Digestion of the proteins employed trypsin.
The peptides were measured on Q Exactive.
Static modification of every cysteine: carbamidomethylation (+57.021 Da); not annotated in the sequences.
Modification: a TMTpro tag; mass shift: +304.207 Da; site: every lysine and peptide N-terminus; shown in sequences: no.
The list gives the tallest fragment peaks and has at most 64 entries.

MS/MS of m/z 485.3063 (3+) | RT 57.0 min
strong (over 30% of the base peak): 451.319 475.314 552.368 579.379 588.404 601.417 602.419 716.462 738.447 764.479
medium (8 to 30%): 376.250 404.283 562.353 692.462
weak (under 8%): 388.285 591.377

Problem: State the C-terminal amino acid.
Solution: K (lysine).

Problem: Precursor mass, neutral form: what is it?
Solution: Take the m/z, subtract 1.00728, multiply what remains by 3, and you get 1452.897 Da.

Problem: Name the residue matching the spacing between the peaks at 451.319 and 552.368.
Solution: The gap is 101.049, which matches threonine (T), residue mass 101.048.

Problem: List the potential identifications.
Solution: AVLQWTK (99%)

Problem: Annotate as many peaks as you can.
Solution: 451.319 (y1), 475.314 (b2), 716.462 (b4), 552.368 (y2), 588.404 (b3), 738.447 (y3), 376.250 (b1)

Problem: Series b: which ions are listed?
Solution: b1, b2, b3 and b4.

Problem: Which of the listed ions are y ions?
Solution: y1, y2 and y3.